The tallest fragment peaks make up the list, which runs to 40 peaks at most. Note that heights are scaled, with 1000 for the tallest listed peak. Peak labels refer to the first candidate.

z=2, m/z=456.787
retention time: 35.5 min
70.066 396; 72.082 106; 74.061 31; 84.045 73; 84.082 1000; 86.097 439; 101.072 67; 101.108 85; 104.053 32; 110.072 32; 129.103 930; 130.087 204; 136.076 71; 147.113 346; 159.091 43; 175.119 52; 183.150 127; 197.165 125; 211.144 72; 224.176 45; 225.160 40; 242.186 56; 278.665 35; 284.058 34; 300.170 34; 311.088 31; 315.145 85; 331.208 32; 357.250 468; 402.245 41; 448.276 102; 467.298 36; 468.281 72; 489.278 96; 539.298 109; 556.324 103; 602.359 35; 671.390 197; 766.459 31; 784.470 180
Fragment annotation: y1 +K = 147.113; y3 +PI = 357.250; y5 +WQ = 671.390; y6 +L = 784.470; b2 +KL = 242.186; b4 +WQ = 556.324; b4²⁺ = 278.665; b6 +PI = 766.459; y1-H2O = 129.103; y1-NH3 = 130.087; y4-H2O = 467.298; y4-NH3 = 468.281; b2-H2O = 224.176; b2-NH3 = 225.160; b4-NH3 = 539.298; a1 = 101.108; precursor-NH3²⁺ = 448.276; int. PI-CO = 183.150; int. PI = 211.144; int. LW = 300.170; int. WQ = 315.145; immonium P = 70.066; immonium Q-NH3 = 84.045; immonium K-NH3 = 84.082; immonium L/I = 86.097; immonium Q = 101.072; immonium W = 159.091
Sequence: KLWQPIK
Reliability: secure
Runners-up: none
Modified residues: none | Formula: C45H73N11O9 | Calculated monoisotopic mass: 911.5593 Da | Intensity explained: 88% | Neutral mass: 911.559 Da | Residues the ladder does not order: W3-Q4, P5-I6

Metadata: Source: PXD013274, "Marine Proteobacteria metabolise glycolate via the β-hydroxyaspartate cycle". The biological source of the sample is Paracoccus denitrificans PD1222. Sample conditions: strain: PD1222; material: cells; time: mid-exponential phase; extract: SDS lysate, tryptic peptides (SP3). Enzymatic digestion was performed using trypsin. The experiment used Q Exactive as its mass spectrometer.